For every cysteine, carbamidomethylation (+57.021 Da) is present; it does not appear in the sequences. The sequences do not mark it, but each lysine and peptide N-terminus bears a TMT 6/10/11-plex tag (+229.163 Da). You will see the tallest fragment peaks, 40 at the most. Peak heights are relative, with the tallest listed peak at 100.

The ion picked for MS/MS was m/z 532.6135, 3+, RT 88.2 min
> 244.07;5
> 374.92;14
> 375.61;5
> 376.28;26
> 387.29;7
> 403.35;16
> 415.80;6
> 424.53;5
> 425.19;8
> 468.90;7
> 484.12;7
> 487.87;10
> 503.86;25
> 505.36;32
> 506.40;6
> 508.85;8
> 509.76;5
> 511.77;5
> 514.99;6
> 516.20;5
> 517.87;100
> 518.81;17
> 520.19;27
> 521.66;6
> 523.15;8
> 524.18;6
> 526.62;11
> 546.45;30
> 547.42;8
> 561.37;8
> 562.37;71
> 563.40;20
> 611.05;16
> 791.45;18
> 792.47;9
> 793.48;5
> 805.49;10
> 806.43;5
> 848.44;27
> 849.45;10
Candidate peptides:
1. SNQTMGWGEK [99%]
Mods: only the fixed ones
Chemical formula: C63[13C]8H112N16[15N]2O21S
Share of listed intensity explained: 74%
Bonds covered: 6 of 9
Source protein: Mitogen-activated protein kinase kinase kinase kinase 4 (MAP4K4, O95819)
Organism: Homo sapiens
Neutral mass: 1594.819 Da
Residues whose order the peaks leave open: S1-T4
Fragment annotation:
517.87 → b7++
562.37 → y3+
505.36 → y2+
546.45 → b8++
848.44 → b6+
376.28 → y1+
563.40 → y3+ isotope
791.45 → b5+
611.05 → b9++
403.35 → y5++ or a2+
374.92 → y4++
526.62 → precursor-H2O+++
849.45 → b6+ isotope
805.49 → y5+
792.47 → b5+ isotope
508.85 → b7-H2O++
425.19 → b6++
387.29 → b5-H2O++
468.90 → y6++
506.40 → y2+ isotope
415.80 → b6-H2O++
806.43 → y5+ isotope

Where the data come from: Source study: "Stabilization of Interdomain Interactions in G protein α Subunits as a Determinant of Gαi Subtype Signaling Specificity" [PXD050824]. Species sampled: Homo sapiens. Protein digestion was performed with trypsin. Measured on Orbitrap Fusion (CID). MS2 resolution: low (0.5 m/z tolerance).